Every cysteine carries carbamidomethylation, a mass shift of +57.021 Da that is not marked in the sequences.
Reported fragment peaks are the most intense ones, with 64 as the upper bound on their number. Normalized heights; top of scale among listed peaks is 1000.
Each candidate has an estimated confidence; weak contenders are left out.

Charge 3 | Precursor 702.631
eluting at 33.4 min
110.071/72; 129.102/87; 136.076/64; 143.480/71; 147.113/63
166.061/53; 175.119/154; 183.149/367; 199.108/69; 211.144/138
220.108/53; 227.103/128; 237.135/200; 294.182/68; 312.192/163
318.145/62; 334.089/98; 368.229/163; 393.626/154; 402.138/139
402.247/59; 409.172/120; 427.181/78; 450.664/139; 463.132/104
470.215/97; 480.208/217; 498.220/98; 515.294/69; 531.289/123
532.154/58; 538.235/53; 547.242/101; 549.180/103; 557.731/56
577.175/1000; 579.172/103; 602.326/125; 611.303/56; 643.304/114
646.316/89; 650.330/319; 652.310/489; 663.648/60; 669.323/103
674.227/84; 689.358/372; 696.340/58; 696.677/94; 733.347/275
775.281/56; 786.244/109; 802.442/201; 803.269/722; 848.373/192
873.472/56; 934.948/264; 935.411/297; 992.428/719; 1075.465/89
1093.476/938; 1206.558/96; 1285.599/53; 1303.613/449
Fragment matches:
175.119  y1
402.247  y3
531.289  y4
646.316  y5
733.347  y6
848.373  y7
935.411  y8
992.428  y9
1093.476  y10
547.242  y10^2
1206.558  y11
1303.613  y12
652.310  y12^2
334.089  b2
463.132  b3
577.175  b4
674.227  b5
803.269  b6
1075.465  y10-18
538.235  y10-18^2
1285.599  y12-18
643.304  y12-18^2
786.244  b6-17
549.180  a4
183.149  internal-PI-28
199.108  internal-PE-28
211.144  internal-PI
227.103  internal-PE
294.182  internal-PIT-18
312.192  internal-PIT
Possible sequences:
1. [Delta:H(2)C(2)]-CM[Oxidation]ENPEPITGSDSDENLR (probable)
Monoisotopic mass: 2104.8677 Da | Backbone bonds with an ion: 15 of 17 | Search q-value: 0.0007 | From protein: Condensin complex subunit dpy-26 (dpy-26, G5EGE9) | Neutral mass: 2104.871 Da | Residues the ladder does not order: C1-M2, N16-L17

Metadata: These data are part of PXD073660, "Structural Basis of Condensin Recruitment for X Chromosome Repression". Taxonomy: Caenorhabditis elegans. Conditions of this sample: treatment: BS3 cross-linking; dose: 0.5 mM BS3; extract: in-gel trypsin digest of cross-linked bands. Peptides were produced with trypsin as the protease. Analysis was carried out on Orbitrap Ascend.